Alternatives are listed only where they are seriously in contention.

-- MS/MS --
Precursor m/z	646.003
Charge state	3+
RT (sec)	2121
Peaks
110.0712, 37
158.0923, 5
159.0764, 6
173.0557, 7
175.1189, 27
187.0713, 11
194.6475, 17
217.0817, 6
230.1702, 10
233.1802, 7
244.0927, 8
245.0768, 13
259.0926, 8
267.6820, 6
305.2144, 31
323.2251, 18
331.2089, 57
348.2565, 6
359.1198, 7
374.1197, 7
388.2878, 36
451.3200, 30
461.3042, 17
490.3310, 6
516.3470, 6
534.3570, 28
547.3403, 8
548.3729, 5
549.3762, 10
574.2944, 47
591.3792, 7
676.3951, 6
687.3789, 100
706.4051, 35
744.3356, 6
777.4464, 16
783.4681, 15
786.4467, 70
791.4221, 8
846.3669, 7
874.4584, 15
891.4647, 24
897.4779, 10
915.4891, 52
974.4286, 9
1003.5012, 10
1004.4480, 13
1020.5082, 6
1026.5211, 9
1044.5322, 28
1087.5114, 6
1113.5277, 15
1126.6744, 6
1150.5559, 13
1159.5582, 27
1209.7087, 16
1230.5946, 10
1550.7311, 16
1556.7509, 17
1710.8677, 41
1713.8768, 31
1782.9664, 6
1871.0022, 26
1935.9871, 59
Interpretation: TK[+304.2071]GDADEEVIQDGVR
Confidence in the match: 99%
Close rivals: nothing close
PTMs: a TMTpro tag on K2
Cleavages seen: 11 of 14
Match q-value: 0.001
Protein match: Iron-sulfur cluster assembly 1 homolog, mitochondrial (Isca1, Q80W96)
Location: 69-83
Organism: Rattus norvegicus
Precursor neutral mass: 1934.987 Da
Residues the ladder does not order: T1-K2, Q11-D12, G13-V14
Peak annotations: 158.09 = y1-17, 159.08 = DA-28 internal, 173.06 = GD internal, 175.12 = y1, 187.07 = DA internal, 217.08 = DE-28 internal, 244.09 = QD internal, 245.08 = DE internal, 259.09 = EE internal, 267.68 = b2^2, 305.21 = tag ion, 331.21 = y3, 359.12 = GDAD internal, 374.12 = DEE internal, 490.33 = K[+304.2071]G internal, 516.35 = b2-18, 534.36 = b2, 574.29 = y5, 591.38 = b3, 676.40 = K[+304.2071]GDA internal, 687.38 = y6, 706.41 = b4, 777.45 = b5, 786.45 = y7, 874.46 = b6-18, 897.48 = y8-18, 915.49 = y8, 1003.50 = b7-18, 1026.52 = y9-18, 1044.53 = y9, 1150.56 = b8, 1159.56 = y10, 1230.59 = y11, 1935.99 = prec

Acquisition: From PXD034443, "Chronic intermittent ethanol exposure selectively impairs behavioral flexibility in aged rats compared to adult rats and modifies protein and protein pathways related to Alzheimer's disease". The sample was prepared from Rattus norvegicus. Sample details: material: hippocampus; time: aged (70 weeks old at start); tmt mix: ethanol gavage and water gavage rats; fraction: 23. enzyme=trypsin. Source instrument: Q Exactive HF.